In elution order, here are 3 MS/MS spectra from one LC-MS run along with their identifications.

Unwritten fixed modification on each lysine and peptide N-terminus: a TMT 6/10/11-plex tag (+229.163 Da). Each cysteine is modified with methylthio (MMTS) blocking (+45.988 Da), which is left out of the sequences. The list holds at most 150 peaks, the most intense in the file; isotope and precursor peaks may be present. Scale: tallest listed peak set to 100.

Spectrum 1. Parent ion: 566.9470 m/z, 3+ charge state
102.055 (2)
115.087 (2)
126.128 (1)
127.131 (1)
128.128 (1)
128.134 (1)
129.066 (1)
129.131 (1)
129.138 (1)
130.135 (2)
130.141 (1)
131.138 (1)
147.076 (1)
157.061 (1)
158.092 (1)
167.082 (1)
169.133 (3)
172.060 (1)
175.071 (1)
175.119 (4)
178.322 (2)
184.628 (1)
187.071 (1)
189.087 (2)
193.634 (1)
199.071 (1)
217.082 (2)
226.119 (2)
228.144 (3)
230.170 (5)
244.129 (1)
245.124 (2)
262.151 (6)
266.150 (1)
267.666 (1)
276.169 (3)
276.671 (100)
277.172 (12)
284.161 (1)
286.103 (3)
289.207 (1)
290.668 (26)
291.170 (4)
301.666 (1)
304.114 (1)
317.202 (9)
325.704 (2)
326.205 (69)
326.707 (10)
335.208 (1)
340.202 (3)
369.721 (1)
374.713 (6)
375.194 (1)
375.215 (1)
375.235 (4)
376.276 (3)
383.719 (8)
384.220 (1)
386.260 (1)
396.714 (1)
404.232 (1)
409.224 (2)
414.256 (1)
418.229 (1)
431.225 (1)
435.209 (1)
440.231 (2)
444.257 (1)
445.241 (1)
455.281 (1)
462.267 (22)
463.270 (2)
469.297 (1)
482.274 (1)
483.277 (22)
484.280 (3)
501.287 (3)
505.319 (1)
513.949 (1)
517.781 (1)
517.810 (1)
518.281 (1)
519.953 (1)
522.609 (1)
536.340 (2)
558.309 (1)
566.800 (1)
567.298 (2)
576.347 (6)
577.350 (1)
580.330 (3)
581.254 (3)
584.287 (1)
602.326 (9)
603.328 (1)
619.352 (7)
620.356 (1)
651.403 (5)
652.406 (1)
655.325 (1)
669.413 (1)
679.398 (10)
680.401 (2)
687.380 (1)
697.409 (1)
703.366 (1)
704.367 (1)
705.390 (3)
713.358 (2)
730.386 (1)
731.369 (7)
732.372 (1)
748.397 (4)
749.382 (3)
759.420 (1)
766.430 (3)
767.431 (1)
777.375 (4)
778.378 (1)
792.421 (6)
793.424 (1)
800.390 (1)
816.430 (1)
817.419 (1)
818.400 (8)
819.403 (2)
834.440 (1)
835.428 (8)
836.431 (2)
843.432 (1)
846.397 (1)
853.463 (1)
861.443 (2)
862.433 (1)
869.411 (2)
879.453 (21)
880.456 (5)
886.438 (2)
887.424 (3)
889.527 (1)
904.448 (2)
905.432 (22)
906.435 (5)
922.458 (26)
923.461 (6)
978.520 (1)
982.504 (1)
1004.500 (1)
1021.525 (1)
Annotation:
- 175.119: y1
- 262.151: y2
- 375.235: y3
- 462.267: y4
- 834.440: y7
- 317.202: b1
- 414.256: b2
- 581.254: b3
- 777.375: b5
- 158.092: y1-NH3
- 245.124: y2-NH3
- 444.257: y4-H2O
- 445.241: y4-NH3
- 730.386: y6-NH3
- 816.430: y7-H2O
- 817.419: y7-NH3
- 904.448: y8-NH3
- 483.277: b3-H3PO4
- 580.330: b4-H3PO4
- 679.398: b5-H3PO4
- 766.430: b6-H3PO4
- 846.397: b6-H2O
- 853.463: b7-H3PO4
- 982.504: b8-H3PO4
- 289.207: a1
- 386.260: a2
- 749.382: a5
- 102.055: imm. E
- 230.170: intact tag
- 126.128: tag reporter
- 127.131: tag reporter
- 128.128: tag reporter
- 128.134: tag reporter
- 129.131: tag reporter
- 129.138: tag reporter
- 130.135: tag reporter
- 130.141: tag reporter
- 131.138: tag reporter
- 463.270: y4 isotope
- 484.280: b3-H3PO4 isotope
- 680.401: b5-H3PO4 isotope
- 767.431: b6-H3PO4 isotope
- 778.378: b5 isotope
Candidates: {"SPS(ph)PVSSERSLSR isolated at M+1": 0.95, "S(ph)PSPVSSERSLSR isolated at M+1": 0.05}
Positional isomers that this scan does not fully resolve.

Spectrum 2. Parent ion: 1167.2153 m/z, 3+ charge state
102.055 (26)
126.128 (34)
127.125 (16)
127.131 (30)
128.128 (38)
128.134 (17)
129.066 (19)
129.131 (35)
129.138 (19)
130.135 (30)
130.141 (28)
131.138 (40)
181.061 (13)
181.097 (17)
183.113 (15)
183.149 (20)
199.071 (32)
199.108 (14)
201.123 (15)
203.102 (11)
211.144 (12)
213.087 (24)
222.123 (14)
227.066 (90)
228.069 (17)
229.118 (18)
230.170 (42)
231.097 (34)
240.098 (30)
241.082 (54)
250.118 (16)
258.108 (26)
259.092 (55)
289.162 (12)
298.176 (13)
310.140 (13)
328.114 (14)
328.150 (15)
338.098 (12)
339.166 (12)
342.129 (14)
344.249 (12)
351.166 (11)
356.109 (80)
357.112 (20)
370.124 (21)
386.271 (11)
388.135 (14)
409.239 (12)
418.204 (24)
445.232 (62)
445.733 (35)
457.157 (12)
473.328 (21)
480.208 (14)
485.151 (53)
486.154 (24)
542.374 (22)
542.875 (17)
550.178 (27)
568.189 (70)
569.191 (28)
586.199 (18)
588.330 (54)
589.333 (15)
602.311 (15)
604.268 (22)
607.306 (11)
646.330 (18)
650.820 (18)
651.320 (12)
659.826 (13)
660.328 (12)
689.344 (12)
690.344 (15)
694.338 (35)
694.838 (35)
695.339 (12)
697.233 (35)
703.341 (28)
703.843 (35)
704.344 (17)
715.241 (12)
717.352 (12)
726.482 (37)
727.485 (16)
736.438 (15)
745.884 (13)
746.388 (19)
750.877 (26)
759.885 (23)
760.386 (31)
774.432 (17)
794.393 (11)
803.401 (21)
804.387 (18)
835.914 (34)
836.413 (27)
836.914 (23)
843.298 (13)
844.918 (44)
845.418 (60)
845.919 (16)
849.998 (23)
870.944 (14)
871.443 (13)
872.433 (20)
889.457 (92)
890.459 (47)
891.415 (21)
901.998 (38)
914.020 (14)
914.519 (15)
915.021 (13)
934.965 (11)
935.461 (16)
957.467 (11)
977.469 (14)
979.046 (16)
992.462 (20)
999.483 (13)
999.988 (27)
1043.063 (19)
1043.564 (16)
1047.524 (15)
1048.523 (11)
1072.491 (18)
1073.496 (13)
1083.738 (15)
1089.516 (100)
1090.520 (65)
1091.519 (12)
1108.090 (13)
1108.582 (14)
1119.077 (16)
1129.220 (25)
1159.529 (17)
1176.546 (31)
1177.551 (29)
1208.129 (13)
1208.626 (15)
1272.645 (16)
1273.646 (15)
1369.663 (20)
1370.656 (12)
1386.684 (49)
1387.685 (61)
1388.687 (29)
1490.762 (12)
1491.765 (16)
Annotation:
- 289.162: y2
- 418.204: y3
- 604.268: y5
- 717.352: y6
- 804.387: y7
- 891.415: y8
- 992.462: y9
- 1089.516: y10
- 1176.546: y11
- 1386.684: y13
- 386.271: b1
- 1072.491: y10-NH3
- 1159.529: y11-NH3
- 1369.663: y13-NH3
- 999.483: y19-NH3++
- 607.306: b10-H3PO4++
- 650.820: b11-H3PO4++
- 694.338: b12-H3PO4++
- 750.877: b13-H3PO4++
- 794.393: b14-H3PO4++
- 844.918: b15-H3PO4++
- 298.176: internal PLS
- 310.140: internal PTE-H2O
- 328.150: internal PTE
- 102.055: imm. E
- 230.170: intact tag
- 126.128: tag reporter
- 127.125: tag reporter
- 127.131: tag reporter
- 128.128: tag reporter
- 128.134: tag reporter
- 129.131: tag reporter
- 129.138: tag reporter
- 130.135: tag reporter
- 130.141: tag reporter
- 131.138: tag reporter
- 651.320: b11-H3PO4++ isotope
- 694.838: b12-H3PO4++ isotope
- 695.339: b12-H3PO4++ 2nd isotope
- 845.418: b15-H3PO4++ isotope
- 845.919: b15-H3PO4++ 2nd isotope
- 999.988: y19-NH3++ isotope
- 1073.496: y10-NH3 isotope
- 1090.520: y10 isotope
- 1091.519: y10 2nd isotope
- 1177.551: y11 isotope
- 1370.656: y13-NH3 isotope
- 1387.685: y13 isotope
- 1388.687: y13 2nd isotope
Candidates: {"RS(ph)N(deam)SVDTGPSSSLSTPTEPLSPTSSLGEERN": 0.90}

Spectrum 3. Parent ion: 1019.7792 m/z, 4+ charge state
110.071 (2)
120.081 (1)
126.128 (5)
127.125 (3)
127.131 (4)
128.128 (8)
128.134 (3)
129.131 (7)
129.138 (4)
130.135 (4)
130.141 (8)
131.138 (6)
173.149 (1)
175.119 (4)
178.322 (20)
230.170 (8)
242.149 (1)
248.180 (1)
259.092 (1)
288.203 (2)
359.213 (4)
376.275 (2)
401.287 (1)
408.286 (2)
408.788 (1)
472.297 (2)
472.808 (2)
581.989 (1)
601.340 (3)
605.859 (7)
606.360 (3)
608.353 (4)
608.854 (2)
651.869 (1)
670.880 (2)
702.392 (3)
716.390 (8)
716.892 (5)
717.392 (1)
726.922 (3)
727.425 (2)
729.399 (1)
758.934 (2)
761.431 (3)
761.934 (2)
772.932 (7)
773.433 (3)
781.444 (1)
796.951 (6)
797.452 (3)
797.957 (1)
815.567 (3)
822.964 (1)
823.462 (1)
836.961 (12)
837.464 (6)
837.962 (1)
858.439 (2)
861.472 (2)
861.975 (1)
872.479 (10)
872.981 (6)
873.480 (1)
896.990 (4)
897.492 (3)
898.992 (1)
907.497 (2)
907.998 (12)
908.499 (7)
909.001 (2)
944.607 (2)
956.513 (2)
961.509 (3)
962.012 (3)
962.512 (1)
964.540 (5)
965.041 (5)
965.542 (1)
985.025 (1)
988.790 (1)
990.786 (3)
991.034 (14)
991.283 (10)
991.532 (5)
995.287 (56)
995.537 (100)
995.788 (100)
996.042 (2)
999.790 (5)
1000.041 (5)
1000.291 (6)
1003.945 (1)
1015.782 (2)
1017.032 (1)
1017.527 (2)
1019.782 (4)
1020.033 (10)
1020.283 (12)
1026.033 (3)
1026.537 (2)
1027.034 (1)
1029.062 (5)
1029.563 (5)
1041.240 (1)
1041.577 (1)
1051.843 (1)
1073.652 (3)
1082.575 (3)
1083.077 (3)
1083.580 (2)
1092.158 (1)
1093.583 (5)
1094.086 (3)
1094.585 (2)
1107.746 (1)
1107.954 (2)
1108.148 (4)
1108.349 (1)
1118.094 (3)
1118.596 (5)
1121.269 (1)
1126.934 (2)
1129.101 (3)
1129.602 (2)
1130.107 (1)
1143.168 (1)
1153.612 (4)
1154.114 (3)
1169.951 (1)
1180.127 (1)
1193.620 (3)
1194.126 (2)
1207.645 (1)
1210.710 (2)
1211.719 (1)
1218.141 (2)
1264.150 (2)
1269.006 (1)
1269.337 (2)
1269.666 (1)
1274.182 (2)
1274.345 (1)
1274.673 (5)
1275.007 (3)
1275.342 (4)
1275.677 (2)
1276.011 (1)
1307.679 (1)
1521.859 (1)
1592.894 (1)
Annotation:
- 175.119: y1
- 288.203: y2
- 401.287: y3
- 815.567: y5
- 408.286: y5++
- 944.607: y6
- 472.808: y6++
- 1073.652: y7
- 1210.710: y8
- 605.859: y8++
- 726.922: y10++
- 359.213: b1
- 472.297: b2
- 601.340: b3
- 729.399: b4
- 858.439: b5
- 608.353: b6++
- 651.869: b7++
- 716.390: b8++
- 772.932: b9++
- 836.961: b10++
- 872.479: b11++
- 907.998: b12++
- 964.540: b13++
- 1029.062: b14++
- 1093.583: b15++
- 1129.101: b16++
- 1193.620: b17++
- 1521.859: y11-H3PO4
- 761.431: y11-H3PO4++
- 1592.894: y12-H3PO4
- 796.951: y12-H3PO4++
- 861.472: y13-H3PO4++
- 896.990: y14-H3PO4++
- 961.509: y15-H3PO4++
- 1026.033: y16-H3PO4++
- 1082.575: y17-H3PO4++
- 1118.094: y18-H3PO4++
- 1153.612: y19-H3PO4++
- 1274.182: y21-H3PO4++
- 898.992: b12-H2O++
- 995.287: prec-H3PO4++++
- 1019.782: prec++++
- 110.071: imm. H
- 230.170: intact tag
- 126.128: tag reporter
- 127.125: tag reporter
- 127.131: tag reporter
- 128.128: tag reporter
- 128.134: tag reporter
- 129.131: tag reporter
- 129.138: tag reporter
- 130.135: tag reporter
- 130.141: tag reporter
- 131.138: tag reporter
- 408.788: y5++ isotope
- 606.360: y8++ isotope
- 608.854: b6++ isotope
- 716.892: b8++ isotope
- 717.392: b8++ 2nd isotope
- 727.425: y10++ isotope
- 761.934: y11-H3PO4++ isotope
- 773.433: b9++ isotope
- 797.452: y12-H3PO4++ isotope
- 797.957: y12-H3PO4++ 2nd isotope
- 837.464: b10++ isotope
- 837.962: b10++ 2nd isotope
- 861.975: y13-H3PO4++ isotope
- 872.981: b11++ isotope
- 873.480: b11++ 2nd isotope
- 897.492: y14-H3PO4++ isotope
- 908.499: b12++ isotope
- 909.001: b12++ 2nd isotope
- 962.012: y15-H3PO4++ isotope
- 962.512: y15-H3PO4++ 2nd isotope
- 965.041: b13++ isotope
- 965.542: b13++ 2nd isotope
- 995.537: prec-H3PO4++++ isotope
- 995.788: prec-H3PO4++++ 2nd isotope
- 996.042: prec-H3PO4++++ 3rd isotope
- 1020.033: prec++++ isotope
- 1020.283: prec++++ 2nd isotope
- 1026.537: y16-H3PO4++ isotope
- 1027.034: y16-H3PO4++ 2nd isotope
- 1029.563: b14++ isotope
- 1083.077: y17-H3PO4++ isotope
- 1083.580: y17-H3PO4++ 2nd isotope
- 1094.086: b15++ isotope
- 1094.585: b15++ 2nd isotope
- 1118.596: y18-H3PO4++ isotope
- 1129.602: b16++ isotope
- 1130.107: b16++ 2nd isotope
- 1154.114: y19-H3PO4++ isotope
- 1194.126: b17++ isotope
- 1211.719: y8 isotope
Candidates: {"Q(deam)IEQEKSELQAALEEAEAS(ph)LEHEEGKILR": 0.90}

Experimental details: Sample: Mus musculus. Conditions of this sample: strain: C57BL/6J; material: quadriceps muscle; extract: TiO2 phosphopeptide enrichment (acetyl-lysine flow-through); sex: male; mixed groups: young, aged, aged + Corylin, pooled reference. Enzyme: trypsin. Acquired on Orbitrap Fusion Lumos.